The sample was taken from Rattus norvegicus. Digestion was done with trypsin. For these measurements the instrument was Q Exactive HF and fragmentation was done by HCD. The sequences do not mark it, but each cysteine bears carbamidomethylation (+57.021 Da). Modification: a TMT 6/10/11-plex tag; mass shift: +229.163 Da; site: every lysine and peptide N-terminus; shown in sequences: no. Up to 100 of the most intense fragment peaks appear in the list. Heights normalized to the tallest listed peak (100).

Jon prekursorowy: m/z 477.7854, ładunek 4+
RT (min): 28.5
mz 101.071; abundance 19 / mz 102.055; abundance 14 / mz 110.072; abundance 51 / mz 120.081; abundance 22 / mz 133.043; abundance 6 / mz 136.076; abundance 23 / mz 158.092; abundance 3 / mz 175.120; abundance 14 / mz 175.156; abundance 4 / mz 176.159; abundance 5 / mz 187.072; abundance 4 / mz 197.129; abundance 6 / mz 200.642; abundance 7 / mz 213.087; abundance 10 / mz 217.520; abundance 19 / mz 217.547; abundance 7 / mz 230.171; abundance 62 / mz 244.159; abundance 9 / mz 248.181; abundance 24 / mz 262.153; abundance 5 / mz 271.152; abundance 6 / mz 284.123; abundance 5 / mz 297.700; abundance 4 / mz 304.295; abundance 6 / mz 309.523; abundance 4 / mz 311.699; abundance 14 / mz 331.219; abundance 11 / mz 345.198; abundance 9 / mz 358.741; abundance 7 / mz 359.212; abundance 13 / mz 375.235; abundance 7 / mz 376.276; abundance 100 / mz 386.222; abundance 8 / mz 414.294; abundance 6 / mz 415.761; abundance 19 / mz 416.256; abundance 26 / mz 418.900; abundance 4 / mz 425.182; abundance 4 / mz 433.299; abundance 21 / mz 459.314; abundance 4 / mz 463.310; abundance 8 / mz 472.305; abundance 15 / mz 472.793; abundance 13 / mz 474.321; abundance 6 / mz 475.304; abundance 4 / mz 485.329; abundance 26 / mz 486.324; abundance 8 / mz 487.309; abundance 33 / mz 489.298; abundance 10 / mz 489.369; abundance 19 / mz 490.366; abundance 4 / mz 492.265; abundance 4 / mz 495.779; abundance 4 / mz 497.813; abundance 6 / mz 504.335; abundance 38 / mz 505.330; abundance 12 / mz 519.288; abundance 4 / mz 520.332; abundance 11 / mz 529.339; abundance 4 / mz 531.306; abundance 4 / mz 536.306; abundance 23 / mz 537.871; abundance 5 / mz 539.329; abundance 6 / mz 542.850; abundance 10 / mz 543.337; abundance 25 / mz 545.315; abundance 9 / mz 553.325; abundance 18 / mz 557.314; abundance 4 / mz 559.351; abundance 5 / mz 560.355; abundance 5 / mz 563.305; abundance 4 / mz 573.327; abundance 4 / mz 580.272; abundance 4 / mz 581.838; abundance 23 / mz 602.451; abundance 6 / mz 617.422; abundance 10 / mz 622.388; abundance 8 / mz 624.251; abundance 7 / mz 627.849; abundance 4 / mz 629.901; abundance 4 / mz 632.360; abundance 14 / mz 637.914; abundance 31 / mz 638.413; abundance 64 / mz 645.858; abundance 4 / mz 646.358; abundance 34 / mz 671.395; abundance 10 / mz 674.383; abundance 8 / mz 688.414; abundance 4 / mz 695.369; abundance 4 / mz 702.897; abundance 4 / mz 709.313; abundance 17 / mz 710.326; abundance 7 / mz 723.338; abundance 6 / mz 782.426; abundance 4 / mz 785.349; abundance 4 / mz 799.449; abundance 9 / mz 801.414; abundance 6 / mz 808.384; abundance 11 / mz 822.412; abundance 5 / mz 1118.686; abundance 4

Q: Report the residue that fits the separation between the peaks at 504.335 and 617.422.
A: The gap comes to 113.087. The residue that fits is leucine or isoleucine (L/I), residue mass 113.084.

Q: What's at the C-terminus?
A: It is lysine (K).

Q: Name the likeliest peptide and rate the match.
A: KNEFQGELQK
Chance of being right: 99%

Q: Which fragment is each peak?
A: imm Q at 101.071 | imm E at 102.055 | imm F at 120.081 | tag ion at 230.171 | y2-NH3^2+ at 244.159 | y1 at 376.276 | b3^2+ at 415.761 | y2-H2O at 486.324 | y2-NH3 at 487.309 | b4^2+ at 489.298 | y2 at 504.335 | b5^2+ at 553.325 | b6-NH3^2+ at 573.327 | b6^2+ at 581.838 | y3 at 617.422 | b7^2+ at 646.358 | b8^2+ at 702.897

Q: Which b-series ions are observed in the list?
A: b3, b4, b5, b6, b7 and b8.

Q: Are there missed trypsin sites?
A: missed=1; after K1.